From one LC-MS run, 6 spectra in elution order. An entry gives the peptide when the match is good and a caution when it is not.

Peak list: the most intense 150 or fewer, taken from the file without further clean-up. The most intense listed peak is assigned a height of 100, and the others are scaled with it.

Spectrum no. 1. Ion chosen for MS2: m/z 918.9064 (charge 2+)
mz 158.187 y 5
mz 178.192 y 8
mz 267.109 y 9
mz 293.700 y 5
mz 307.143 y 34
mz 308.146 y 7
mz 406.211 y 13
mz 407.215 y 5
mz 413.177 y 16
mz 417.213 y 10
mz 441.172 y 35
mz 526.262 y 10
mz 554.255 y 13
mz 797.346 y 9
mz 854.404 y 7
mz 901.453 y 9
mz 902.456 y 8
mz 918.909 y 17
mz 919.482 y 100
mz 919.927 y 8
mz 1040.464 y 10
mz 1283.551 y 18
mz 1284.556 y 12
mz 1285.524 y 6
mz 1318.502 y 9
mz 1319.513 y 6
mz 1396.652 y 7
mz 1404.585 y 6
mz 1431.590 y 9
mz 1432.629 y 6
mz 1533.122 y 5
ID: SSEHINEGETAM(+31.99)LVC(+57.02)K
Confidence: very low
Competing matches: -
What each peak is: internal EH = 267.109; y2 = 307.143; y2 M+1 = 308.146; y3 = 406.211; y3 M+1 = 407.215; a4 = 413.177; b4 = 441.172; a5 = 526.262; b5 = 554.255; b7 = 797.346; y7 = 854.404; precursor++ = 918.909; y9 = 1040.464; y11 = 1283.551; y11 M+1 = 1284.556; b12 = 1318.502; b12 M+1 = 1319.513; y12 = 1396.652; b13 = 1431.590

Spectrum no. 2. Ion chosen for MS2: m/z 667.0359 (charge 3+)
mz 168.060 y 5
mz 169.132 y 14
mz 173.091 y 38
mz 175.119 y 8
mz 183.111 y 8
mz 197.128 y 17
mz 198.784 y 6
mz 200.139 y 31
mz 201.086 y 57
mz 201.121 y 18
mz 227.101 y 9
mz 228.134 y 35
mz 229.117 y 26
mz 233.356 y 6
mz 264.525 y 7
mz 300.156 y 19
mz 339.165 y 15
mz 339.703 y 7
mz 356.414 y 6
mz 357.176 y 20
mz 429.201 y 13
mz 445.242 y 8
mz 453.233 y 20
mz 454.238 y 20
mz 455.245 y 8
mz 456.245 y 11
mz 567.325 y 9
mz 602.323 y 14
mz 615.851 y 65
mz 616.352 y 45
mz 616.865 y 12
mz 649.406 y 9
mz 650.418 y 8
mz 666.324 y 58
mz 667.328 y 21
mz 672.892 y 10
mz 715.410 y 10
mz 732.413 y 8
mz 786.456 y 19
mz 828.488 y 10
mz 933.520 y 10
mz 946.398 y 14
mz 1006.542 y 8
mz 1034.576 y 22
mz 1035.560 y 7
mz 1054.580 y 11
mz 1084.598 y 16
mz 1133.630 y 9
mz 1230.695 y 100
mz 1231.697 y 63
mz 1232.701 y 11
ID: AEVEINIPVTFHGLFK(+57.02)K
Confidence: low
Competing matches: AEVEINIPVTFH(+57.02)GLFKK - very low
These differ only in where the modification sits.
What each peak is (best match): internal PV-CO = 169.132; a2 = 173.091; internal VT-H2O = 183.111; internal PV = 197.128; internal IN-CO = 200.139; b2 = 201.086; internal VT = 201.121; internal IN = 228.134; internal EV = 229.117; b3 = 300.156; internal EIN-H2O = 339.165; internal EIN = 357.176; b4 = 429.201; internal PVTF = 445.242; internal VEIN = 456.245; y9++ = 567.325; y10++ = 615.851; y10++ M+1 = 616.352; y5 = 649.406; y6 = 786.456; y7 = 933.520; y8 = 1034.576; y9 = 1133.630; y10 = 1230.695; y10 M+1 = 1231.697; y10 M+2 = 1232.701

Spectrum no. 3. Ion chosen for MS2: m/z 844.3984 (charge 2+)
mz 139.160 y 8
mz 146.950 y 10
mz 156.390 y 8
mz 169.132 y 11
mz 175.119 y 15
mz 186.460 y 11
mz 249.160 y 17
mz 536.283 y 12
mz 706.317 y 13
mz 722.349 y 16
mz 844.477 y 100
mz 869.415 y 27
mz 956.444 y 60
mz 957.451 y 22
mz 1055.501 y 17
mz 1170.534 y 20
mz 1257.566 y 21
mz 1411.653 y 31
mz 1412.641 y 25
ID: LYGPSS(+27.99)VSFADDFVR
Confidence: fairly high
Competing matches: -
Calculated monoisotopic mass: 1686.7890 Da; Error: -4.0 ppm; Source protein: Serpin H1 (SERPINH1, P50454); Residues the ladder does not order: L1-Y2, G3-P4, A10-D11, D12-V14
What each peak is: y1 = 175.119; a2 = 249.160; y4 = 536.283; y13++ = 706.317; y6 = 722.349; y7 = 869.415; y8 = 956.444; y8 M+1 = 957.451; y9 = 1055.501; y10 = 1170.534; y11 = 1257.566; y13 = 1411.653

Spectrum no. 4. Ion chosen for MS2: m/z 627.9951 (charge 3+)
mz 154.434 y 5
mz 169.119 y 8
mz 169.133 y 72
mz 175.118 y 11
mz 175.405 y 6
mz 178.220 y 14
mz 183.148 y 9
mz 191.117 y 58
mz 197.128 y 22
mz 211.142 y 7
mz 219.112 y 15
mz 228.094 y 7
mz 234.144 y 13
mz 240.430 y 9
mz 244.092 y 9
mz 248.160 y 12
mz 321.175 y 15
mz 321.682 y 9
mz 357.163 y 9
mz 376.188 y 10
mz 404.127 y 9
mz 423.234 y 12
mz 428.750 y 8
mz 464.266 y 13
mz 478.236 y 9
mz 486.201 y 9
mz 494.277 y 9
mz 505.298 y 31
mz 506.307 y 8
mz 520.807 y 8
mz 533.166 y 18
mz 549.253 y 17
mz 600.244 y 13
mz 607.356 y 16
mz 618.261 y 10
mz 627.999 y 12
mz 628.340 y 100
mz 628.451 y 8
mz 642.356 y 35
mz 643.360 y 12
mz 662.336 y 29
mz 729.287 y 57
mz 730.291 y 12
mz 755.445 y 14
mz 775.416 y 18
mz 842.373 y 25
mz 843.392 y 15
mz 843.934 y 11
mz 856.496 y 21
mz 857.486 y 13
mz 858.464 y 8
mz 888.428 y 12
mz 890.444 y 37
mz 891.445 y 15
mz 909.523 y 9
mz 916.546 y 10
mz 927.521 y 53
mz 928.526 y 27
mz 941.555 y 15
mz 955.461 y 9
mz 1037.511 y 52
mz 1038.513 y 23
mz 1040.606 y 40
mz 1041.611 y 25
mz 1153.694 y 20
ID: PVC(+57.02)ENEILATLHAISSK
Confidence: high
Competing matches: -
Calculated monoisotopic mass: 1880.9666 Da; Error: -1.7 ppm; Source protein: Glycine dehydrogenase (decarboxylating), mitochondrial (GLDC, P23378); Residues the ladder does not order: P1-V2, A13-I14, S16-K17
What each peak is: a2 = 169.133; b2 = 197.128; y2 = 234.144; internal EN = 244.092; y3 = 321.175; y6++ = 321.682; b3 = 357.163; internal ATLH = 423.234; y8++ = 428.750; y9++ = 464.266; b4 = 486.201; y5 = 505.298; y10++ = 520.807; internal C(+57.02)ENE = 533.166; b5 = 600.244; precursor+++ = 627.999; y6 = 642.356; y6 M+1 = 643.360; b6 = 729.287; b6 M+1 = 730.291; y7 = 755.445; b7 = 842.373; y8 = 856.496; y9-H2O = 909.523; y9 = 927.521; y9 M+1 = 928.526; b8 = 955.461; y10 = 1040.606; y10 M+1 = 1041.611; y11 = 1153.694

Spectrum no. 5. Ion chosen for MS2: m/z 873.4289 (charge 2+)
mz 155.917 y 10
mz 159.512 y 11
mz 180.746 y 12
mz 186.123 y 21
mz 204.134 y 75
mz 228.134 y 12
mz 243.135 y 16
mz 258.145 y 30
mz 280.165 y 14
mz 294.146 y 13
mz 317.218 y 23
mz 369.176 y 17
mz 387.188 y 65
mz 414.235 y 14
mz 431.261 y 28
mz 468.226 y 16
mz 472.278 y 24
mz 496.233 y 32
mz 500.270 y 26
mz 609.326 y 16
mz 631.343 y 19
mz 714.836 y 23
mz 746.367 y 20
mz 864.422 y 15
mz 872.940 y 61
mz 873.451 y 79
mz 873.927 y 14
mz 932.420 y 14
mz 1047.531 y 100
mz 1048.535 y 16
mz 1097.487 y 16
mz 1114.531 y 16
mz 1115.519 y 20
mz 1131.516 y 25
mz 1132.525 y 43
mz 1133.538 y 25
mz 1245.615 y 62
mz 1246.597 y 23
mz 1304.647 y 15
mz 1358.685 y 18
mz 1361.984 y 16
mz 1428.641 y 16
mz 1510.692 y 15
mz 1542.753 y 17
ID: SGIEILSLYDAENLGK, carrying an aluminium ion in place of three protons (+23.958 Da) at an undetermined site
Confidence: low
Competing matches: -
What each peak is: y2-H2O = 186.123; y2 = 204.134; b3 = 258.145; y3 = 317.218; b4-H2O = 369.176; b4 = 387.188; y4-NH3 = 414.235; y4 = 431.261; a5 = 472.278; b5 = 500.270; y6 = 631.343; precursor-H2O++ = 864.422; b10 = 1115.519; y11 = 1246.597

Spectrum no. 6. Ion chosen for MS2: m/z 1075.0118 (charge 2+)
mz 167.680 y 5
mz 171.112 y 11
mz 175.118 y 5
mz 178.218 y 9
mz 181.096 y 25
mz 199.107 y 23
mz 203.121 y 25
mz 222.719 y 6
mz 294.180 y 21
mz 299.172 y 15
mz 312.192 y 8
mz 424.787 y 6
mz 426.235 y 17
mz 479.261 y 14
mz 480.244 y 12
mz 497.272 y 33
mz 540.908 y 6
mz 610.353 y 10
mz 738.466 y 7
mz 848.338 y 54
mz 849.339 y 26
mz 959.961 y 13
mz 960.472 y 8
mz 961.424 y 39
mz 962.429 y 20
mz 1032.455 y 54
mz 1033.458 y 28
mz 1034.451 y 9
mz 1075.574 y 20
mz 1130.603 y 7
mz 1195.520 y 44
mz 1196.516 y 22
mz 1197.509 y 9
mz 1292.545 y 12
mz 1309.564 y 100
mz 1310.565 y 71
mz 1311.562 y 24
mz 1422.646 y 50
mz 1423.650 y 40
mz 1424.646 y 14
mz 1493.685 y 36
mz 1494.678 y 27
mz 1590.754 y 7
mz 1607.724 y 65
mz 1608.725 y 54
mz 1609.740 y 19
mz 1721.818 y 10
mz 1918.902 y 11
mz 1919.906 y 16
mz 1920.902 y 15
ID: MVPTINAINYALGN(-17.03)EMVC(+57.02)R
Confidence: medium
Competing matches: -
What each peak is: internal LG = 171.112; y1 = 175.118; internal PT-H2O = 181.096; internal PT = 199.107; a2 = 203.121; internal PTI-H2O = 294.180; internal INA = 299.172; internal PTI = 312.192; internal PTIN = 426.235; internal PTINA = 497.272; internal PTINAI = 610.353; y7 = 848.338; y7 M+1 = 849.339; y17++ = 959.961; y8 = 961.424; y8 M+1 = 962.429; y9 = 1032.455; y9 M+1 = 1033.458; y10 = 1195.520; y10 M+1 = 1196.516; y11-NH3 = 1292.545; y11 = 1309.564; y11 M+1 = 1310.565; y11 M+2 = 1311.562; y12 = 1422.646; y12 M+1 = 1423.650; y12 M+2 = 1424.646; y13 = 1493.685; y13 M+1 = 1494.678; y14 = 1607.724; y14 M+1 = 1608.725; y14 M+2 = 1609.740; y17 = 1918.902; y17 M+1 = 1919.906; y17 M+2 = 1920.902

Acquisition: This one is from Homo sapiens. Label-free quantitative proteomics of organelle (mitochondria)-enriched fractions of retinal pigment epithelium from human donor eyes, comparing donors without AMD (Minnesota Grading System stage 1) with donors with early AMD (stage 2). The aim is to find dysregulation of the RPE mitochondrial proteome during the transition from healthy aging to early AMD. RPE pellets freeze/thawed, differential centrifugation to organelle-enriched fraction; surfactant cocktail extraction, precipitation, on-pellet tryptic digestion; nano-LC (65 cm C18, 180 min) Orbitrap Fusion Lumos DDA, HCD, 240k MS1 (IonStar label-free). The sample: material: retinal pigment epithelium, organelle-enriched fraction; clinical group: early AMD (Minnesota Grading System stage 2). The peptides come from proteins digested with trypsin. MS/MS acquired on Orbitrap Fusion Lumos.